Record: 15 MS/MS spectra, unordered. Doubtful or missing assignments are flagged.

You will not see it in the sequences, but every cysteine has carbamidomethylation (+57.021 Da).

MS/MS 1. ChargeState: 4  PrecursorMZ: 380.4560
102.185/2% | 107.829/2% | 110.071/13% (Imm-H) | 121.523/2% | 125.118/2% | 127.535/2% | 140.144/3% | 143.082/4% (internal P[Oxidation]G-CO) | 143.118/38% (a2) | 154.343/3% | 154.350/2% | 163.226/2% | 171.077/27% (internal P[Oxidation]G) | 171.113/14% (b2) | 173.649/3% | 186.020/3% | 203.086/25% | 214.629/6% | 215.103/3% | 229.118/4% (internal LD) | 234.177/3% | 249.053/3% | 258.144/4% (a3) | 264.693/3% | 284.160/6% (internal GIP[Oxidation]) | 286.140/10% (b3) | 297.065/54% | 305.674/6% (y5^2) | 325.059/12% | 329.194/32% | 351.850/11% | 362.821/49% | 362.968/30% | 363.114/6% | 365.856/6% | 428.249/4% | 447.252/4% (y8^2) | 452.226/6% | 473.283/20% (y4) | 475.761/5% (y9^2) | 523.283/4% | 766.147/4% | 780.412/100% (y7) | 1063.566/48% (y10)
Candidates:
1. GLDGIP[Oxidation]GLP[Oxidation]GHKGP[Oxidation]R (0.60)
2. GLDGIP[Oxidation]GLP[Oxidation]GH[Oxidation]KGPR (0.15)
3. something unlisted (0.25)

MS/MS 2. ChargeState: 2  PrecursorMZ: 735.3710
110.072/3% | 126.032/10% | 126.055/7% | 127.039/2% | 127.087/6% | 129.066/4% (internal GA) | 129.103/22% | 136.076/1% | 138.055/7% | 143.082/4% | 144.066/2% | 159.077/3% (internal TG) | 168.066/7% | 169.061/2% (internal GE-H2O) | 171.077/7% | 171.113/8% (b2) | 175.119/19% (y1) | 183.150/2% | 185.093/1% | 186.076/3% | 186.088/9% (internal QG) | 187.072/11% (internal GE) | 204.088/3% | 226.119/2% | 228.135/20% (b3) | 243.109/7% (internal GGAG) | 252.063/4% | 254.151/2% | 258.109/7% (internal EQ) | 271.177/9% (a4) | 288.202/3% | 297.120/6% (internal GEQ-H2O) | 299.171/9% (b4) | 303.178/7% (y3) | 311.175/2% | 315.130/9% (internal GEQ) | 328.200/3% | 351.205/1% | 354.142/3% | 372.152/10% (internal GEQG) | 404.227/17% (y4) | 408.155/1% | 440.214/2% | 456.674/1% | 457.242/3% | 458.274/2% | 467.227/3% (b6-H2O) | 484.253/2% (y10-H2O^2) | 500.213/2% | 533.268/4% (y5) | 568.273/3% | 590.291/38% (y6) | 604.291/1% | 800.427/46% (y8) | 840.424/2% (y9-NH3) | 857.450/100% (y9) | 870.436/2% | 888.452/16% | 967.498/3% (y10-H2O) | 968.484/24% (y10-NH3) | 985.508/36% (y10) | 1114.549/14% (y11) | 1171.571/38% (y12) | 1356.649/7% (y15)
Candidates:
1. IGGAGEQGPIGETGAR (0.99)
Elemental formula: C60H100N20O23
Theoretical neutral mass: 1468.7270 Da
Mass error: +0.3 ppm
Backbone bonds with an ion: 13 of 15
Termini: one end was not made by the enzyme

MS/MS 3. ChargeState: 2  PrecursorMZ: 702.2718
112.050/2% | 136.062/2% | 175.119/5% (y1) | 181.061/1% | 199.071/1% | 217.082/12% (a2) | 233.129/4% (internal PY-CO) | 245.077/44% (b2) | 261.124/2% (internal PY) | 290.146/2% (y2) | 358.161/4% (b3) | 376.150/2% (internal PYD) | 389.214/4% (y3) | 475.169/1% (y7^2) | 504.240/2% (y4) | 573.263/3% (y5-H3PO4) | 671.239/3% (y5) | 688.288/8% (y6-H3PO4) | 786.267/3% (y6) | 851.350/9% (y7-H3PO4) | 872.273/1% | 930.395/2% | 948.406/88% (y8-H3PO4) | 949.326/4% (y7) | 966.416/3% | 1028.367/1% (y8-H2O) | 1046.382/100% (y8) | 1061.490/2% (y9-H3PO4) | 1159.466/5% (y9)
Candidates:
1. DEIPYDS[Phospho]DVDR (0.99)
Elemental formula: C55H83N14O27P
Theoretical neutral mass: 1402.5290 Da
Mass error: +0.1 ppm
Backbone bonds with an ion: 9 of 10
Termini: one end was not made by the enzyme

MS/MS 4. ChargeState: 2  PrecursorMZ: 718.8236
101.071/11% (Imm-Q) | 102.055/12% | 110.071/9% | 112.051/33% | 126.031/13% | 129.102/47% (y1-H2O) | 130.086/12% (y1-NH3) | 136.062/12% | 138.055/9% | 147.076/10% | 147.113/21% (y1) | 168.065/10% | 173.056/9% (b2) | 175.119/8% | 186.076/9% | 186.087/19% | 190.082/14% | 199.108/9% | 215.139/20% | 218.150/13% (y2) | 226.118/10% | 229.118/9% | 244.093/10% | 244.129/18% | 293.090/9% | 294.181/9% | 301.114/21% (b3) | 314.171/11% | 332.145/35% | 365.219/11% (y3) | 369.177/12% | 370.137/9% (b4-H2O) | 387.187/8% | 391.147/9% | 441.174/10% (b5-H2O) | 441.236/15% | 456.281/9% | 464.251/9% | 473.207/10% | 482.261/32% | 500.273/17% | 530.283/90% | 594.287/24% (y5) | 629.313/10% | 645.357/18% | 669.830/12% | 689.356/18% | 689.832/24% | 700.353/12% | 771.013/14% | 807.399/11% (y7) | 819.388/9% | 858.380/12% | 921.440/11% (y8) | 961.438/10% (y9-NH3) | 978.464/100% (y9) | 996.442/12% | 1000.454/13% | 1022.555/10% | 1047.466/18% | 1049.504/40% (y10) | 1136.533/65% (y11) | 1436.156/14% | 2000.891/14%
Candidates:
1. N[Deamidated]GQSAGNNVNDFAK (0.98)
Elemental formula: C58H89N19O24
Theoretical neutral mass: 1435.6328 Da
Mass error: -0.1 ppm
Backbone bonds with an ion: 10 of 13

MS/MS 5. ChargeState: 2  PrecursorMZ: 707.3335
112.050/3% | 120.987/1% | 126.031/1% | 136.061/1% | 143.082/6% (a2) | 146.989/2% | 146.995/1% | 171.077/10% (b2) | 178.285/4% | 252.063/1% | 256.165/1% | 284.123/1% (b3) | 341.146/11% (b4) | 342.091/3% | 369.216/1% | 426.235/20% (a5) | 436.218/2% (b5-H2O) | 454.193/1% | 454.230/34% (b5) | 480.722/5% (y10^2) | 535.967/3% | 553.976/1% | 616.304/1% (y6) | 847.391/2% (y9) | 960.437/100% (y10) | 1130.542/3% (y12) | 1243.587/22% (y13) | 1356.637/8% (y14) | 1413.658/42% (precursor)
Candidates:
1. GP[Oxidation]P[Oxidation]GIP[Oxidation]GSSGP[Oxidation]P[Oxidation]GTR (0.75)
2. something unlisted (0.25)

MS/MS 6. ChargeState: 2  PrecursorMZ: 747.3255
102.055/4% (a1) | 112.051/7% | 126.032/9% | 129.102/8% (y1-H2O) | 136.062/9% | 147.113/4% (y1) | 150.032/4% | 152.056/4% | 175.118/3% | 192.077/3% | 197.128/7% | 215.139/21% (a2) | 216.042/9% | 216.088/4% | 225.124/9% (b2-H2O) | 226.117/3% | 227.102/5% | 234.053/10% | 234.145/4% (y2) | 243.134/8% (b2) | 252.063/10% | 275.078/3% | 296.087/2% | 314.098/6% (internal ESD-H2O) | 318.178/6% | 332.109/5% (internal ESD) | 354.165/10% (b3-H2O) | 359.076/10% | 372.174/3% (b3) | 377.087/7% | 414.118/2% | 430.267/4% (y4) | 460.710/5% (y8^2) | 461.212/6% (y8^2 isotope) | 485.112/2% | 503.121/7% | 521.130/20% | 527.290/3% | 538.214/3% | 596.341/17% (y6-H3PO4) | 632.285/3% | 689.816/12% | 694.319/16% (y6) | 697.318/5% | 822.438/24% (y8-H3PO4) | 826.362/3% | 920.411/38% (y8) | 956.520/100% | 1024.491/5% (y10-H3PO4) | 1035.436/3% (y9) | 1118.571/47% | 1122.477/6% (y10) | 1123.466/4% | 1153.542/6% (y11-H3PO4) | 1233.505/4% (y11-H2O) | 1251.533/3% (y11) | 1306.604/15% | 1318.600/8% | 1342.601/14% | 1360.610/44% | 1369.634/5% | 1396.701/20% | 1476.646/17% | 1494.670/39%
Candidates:
1. EIESDPEPS[Phospho]PVSK (0.99)
Elemental formula: C60H97N14O28P
Theoretical neutral mass: 1492.6334 Da
Mass error: +2.0 ppm
Backbone bonds with an ion: 8 of 12
Termini: one end was not made by the enzyme

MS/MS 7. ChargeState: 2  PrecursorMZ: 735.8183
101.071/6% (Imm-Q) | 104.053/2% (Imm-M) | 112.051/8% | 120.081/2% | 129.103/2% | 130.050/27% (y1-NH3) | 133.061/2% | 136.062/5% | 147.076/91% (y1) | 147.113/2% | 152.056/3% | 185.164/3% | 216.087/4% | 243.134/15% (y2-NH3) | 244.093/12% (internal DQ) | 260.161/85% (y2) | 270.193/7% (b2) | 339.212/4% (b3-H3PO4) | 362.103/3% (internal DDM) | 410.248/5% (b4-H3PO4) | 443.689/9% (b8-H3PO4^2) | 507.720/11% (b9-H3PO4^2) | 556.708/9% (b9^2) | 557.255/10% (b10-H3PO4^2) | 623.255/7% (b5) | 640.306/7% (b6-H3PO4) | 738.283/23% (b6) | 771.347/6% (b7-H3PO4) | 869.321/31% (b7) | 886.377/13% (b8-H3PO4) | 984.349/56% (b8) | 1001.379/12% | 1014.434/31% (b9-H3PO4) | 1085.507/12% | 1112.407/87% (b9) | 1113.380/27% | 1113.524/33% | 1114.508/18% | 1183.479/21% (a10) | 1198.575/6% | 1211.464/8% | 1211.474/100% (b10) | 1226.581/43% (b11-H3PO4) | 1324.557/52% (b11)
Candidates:
1. RIS[Phospho]ADDMDQVLQ (0.99)
Elemental formula: C56H96N17O25PS
Theoretical neutral mass: 1469.6222 Da
Mass error: -0.1 ppm
Backbone bonds with an ion: 8 of 11
Termini: one end was not made by the enzyme

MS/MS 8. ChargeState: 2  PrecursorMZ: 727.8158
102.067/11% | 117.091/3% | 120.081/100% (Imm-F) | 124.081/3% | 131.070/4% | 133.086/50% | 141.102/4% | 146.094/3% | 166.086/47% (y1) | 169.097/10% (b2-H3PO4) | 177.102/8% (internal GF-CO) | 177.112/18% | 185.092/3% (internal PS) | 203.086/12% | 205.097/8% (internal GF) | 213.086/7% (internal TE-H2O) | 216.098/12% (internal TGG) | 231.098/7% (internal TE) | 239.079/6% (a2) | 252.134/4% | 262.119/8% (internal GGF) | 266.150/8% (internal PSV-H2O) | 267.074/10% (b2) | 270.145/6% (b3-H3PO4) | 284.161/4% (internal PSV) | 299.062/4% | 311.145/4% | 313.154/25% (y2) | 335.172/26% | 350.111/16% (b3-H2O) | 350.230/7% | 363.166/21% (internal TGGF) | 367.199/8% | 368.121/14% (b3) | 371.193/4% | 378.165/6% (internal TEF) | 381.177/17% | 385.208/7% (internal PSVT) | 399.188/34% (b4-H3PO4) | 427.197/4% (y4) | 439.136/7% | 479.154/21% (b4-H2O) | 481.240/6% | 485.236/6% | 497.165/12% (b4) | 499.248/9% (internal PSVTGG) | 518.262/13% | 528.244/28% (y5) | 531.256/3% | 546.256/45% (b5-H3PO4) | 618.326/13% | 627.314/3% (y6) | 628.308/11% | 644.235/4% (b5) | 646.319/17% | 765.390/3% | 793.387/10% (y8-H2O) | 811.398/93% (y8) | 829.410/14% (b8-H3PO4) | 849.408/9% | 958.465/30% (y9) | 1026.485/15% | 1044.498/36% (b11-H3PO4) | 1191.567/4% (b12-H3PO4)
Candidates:
1. S[Phospho]VTEFPSVTGGFF (0.99)
Elemental formula: C65H92N13O23P
Theoretical neutral mass: 1453.6167 Da
Mass error: +0.3 ppm
Backbone bonds with an ion: 9 of 12
Termini: one end was not made by the enzyme

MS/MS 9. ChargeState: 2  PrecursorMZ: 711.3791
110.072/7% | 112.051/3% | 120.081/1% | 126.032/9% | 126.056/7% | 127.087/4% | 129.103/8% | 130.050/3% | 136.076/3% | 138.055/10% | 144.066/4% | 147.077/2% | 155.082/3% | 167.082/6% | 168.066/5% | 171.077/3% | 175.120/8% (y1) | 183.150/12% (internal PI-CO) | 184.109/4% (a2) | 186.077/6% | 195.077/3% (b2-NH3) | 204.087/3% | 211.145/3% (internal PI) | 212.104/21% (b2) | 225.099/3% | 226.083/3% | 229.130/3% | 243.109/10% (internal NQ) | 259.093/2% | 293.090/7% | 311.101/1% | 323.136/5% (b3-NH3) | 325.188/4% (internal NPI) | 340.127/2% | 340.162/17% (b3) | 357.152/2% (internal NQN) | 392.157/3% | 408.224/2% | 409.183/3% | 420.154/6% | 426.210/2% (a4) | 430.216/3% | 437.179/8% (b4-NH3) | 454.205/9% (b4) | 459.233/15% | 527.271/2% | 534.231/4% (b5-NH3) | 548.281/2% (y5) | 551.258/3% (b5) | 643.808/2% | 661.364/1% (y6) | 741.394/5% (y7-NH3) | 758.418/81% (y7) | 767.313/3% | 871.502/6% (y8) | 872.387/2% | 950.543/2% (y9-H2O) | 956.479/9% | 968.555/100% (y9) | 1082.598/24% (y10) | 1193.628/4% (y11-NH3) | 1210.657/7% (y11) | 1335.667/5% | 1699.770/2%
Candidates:
1. PNQNPIPLNTASR (0.99)
Elemental formula: C60H100N20O20
Theoretical neutral mass: 1420.7423 Da
Mass error: +1.0 ppm
Backbone bonds with an ion: 8 of 12
Termini: one end was not made by the enzyme

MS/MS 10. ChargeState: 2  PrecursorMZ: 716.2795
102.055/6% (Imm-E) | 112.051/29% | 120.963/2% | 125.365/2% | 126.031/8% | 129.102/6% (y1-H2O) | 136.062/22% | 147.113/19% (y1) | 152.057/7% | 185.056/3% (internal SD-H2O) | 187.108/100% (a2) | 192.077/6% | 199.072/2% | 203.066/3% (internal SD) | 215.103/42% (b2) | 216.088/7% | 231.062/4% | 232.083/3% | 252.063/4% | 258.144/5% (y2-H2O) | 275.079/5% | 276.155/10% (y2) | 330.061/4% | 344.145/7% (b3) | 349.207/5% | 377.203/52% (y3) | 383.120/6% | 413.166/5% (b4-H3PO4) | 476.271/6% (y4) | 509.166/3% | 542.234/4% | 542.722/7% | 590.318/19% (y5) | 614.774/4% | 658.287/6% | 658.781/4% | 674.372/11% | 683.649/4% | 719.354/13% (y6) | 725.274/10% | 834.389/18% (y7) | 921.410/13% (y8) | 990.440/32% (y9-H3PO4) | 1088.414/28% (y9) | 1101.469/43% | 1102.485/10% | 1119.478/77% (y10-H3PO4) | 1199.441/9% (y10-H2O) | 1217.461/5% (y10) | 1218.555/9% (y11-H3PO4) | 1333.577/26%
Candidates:
1. DVES[Phospho]SDENVTEK (0.95)
Elemental formula: C53H87N14O30P
Theoretical neutral mass: 1430.5450 Da
Mass error: -0.4 ppm
Backbone bonds with an ion: 10 of 11
Termini: one end was not made by the enzyme

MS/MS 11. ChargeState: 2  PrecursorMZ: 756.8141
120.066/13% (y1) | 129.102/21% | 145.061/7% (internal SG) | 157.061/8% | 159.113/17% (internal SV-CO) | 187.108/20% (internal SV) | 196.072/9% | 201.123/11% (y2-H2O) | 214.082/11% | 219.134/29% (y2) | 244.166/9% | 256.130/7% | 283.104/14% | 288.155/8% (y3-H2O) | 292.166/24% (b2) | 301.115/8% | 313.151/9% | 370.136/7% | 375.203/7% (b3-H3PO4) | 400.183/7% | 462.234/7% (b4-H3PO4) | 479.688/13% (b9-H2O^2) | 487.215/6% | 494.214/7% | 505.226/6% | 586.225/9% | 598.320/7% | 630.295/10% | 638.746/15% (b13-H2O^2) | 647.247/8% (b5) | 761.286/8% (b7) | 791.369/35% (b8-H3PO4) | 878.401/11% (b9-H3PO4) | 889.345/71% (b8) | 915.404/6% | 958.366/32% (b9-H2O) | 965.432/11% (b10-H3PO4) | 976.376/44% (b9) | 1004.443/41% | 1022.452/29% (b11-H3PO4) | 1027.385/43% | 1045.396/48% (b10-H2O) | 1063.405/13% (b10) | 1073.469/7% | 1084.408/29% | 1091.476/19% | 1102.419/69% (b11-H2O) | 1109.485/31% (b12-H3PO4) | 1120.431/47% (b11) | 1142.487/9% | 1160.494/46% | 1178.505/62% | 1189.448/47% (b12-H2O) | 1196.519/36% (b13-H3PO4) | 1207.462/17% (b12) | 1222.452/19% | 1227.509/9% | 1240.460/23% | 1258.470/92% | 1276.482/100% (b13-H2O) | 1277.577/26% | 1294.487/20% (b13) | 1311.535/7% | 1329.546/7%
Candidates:
1. KYT[Phospho]SSGGQSSGSSVT (0.99)
Elemental formula: C57H94N17O29P
Theoretical neutral mass: 1511.6141 Da
Mass error: -0.3 ppm
Backbone bonds with an ion: 10 of 14
Termini: one end was not made by the enzyme

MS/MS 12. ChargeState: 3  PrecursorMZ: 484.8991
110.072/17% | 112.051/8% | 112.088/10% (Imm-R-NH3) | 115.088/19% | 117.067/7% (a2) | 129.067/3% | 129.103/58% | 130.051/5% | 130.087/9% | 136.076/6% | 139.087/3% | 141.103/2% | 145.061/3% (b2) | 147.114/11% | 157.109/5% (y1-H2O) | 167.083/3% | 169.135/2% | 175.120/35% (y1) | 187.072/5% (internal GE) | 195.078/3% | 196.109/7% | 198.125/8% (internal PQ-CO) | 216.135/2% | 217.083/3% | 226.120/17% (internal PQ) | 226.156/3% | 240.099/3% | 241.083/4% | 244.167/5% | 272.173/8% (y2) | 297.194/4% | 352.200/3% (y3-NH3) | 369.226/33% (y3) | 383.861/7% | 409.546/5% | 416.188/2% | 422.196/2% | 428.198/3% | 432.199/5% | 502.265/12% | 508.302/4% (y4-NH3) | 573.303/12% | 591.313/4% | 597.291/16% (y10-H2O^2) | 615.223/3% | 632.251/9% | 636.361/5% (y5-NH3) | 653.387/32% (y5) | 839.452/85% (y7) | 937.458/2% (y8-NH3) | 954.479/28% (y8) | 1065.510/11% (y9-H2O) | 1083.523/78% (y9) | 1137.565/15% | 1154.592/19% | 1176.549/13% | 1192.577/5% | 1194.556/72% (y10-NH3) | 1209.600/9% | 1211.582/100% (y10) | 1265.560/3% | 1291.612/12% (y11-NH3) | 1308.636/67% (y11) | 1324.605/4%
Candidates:
1. GSPQEDGEQRPPR (0.99)
Elemental formula: C58H93N21O23
Theoretical neutral mass: 1451.6753 Da
Mass error: +0.1 ppm
Backbone bonds with an ion: 9 of 12
Termini: one end was not made by the enzyme

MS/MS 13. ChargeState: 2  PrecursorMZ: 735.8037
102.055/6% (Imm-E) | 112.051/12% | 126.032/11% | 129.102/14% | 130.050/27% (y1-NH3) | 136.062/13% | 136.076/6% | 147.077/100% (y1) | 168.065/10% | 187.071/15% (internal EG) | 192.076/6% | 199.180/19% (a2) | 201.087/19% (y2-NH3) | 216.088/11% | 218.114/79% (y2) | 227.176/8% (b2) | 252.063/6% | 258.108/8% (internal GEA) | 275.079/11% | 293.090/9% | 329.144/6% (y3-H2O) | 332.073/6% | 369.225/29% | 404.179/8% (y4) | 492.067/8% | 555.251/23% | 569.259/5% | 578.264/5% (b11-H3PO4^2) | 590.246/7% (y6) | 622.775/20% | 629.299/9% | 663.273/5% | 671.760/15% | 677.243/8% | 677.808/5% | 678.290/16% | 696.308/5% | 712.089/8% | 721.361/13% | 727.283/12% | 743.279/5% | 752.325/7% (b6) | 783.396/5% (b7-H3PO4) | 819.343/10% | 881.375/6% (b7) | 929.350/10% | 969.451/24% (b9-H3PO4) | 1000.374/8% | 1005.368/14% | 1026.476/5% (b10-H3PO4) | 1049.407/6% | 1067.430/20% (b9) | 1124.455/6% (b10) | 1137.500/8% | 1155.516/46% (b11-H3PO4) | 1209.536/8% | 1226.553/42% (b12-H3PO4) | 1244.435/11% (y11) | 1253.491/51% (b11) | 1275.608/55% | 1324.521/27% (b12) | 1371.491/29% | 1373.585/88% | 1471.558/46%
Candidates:
1. LLKS[Phospho]DDEGEGEAQ (0.99)
Elemental formula: C56H92N15O29P
Theoretical neutral mass: 1469.5923 Da
Mass error: +0.4 ppm
Backbone bonds with an ion: 7 of 12
Termini: one end was not made by the enzyme

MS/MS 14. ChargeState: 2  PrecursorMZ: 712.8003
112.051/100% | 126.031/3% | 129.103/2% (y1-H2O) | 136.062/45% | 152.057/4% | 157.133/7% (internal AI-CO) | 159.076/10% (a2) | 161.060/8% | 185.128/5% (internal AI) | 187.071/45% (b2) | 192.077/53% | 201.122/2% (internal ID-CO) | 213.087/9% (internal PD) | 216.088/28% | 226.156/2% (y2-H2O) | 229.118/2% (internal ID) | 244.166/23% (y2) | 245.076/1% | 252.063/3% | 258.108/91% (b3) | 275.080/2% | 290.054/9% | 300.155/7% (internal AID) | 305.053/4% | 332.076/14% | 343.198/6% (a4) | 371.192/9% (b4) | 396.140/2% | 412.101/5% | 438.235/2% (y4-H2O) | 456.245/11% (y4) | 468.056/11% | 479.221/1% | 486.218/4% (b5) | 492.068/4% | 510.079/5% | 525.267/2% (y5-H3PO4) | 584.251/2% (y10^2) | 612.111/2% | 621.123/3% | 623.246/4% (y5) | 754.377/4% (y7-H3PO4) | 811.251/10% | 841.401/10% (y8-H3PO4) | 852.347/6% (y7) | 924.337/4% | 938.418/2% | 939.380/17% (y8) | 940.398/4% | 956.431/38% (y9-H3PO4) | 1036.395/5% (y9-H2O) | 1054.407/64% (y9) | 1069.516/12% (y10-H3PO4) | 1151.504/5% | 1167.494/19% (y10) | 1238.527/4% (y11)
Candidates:
1. DAAIDSTQS[Phospho]PDPK (0.99)
Elemental formula: C55H90N15O27P
Theoretical neutral mass: 1423.5868 Da
Mass error: -0.5 ppm
Backbone bonds with an ion: 8 of 12
Termini: one end was not made by the enzyme

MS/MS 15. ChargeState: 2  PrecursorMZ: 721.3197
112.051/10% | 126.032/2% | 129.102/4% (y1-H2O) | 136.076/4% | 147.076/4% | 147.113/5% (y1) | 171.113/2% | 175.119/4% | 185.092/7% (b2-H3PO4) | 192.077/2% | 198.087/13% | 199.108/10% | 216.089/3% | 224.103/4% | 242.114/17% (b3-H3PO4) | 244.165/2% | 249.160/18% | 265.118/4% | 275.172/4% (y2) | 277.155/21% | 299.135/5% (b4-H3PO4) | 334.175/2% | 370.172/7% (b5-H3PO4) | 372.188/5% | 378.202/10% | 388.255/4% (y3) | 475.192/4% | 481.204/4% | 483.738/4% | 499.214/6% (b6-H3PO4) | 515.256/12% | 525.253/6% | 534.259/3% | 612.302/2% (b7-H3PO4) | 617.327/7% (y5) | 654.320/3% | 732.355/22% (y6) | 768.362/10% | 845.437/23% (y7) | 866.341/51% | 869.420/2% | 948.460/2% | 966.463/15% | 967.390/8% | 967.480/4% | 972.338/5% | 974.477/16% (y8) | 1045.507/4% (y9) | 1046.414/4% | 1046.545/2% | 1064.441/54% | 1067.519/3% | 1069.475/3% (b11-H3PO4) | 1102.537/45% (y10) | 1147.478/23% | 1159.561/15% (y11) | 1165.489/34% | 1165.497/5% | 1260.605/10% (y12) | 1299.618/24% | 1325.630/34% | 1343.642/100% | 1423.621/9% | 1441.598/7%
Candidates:
1. T[Phospho]TGGAEIDNDLQK (0.90)
Elemental formula: C55H93N16O27P
Theoretical neutral mass: 1440.6134 Da
Mass error: +8.0 ppm
Backbone bonds with an ion: 11 of 12

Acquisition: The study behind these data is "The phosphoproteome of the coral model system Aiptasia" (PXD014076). Taxonomy: Exaiptasia diaphana. Phosphoproteomics of the sea anemone Aiptasia comparing aposymbiotic (symbiont-free) and symbiotic anemones. Urea lysis, FASP trypsin/Lys-C digestion, high pH reversed-phase fractionation, TiO2 phosphopeptide enrichment, nanoLC on C18 with Q Exactive HF (DDA) or Orbitrap Fusion Lumos (DIA). Protease used: trypsin. These are deconvoluted peaks, so an ion of higher charge, the precursor included, can appear at its 1+ m/z.